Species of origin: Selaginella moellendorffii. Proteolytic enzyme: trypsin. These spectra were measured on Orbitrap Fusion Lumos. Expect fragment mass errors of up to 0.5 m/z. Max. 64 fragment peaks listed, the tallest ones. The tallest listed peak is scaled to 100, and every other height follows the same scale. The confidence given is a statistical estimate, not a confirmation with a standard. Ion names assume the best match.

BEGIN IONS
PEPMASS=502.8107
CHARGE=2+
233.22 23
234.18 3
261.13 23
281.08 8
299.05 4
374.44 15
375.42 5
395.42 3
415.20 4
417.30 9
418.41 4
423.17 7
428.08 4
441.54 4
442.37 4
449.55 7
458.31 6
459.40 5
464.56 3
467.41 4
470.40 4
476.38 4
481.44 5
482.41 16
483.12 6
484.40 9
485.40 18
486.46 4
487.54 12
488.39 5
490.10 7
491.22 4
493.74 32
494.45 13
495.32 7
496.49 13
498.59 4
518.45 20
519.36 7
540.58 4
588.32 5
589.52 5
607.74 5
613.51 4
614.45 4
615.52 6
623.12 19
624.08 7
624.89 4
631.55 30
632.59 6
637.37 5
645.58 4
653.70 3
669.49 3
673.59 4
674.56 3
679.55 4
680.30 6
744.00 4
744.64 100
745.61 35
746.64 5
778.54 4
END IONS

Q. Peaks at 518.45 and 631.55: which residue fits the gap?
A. For a gap of 113.10, the match is leucine or isoleucine (L/I), with residue mass 113.08.

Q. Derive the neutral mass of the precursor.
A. The m/z less the proton mass (1.00728), all multiplied by 2, is 1003.607 Da.

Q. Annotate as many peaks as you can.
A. {"417.30": "y3 +LER", "518.45": "y4 +T", "631.55": "y5 +L", "744.64": "y6 +L", "374.44": "b3 +FIL", "487.54": "b4 +L", "613.51": "y5-H2O", "233.22": "a2", "493.74": "precursor-H2O²⁺", "375.42": "b3+i", "488.39": "b4+i", "519.36": "y4+i", "632.59": "y5+i", "745.61": "y6+i"}

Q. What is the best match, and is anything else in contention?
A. FILLTLER
Posterior probability: 0.90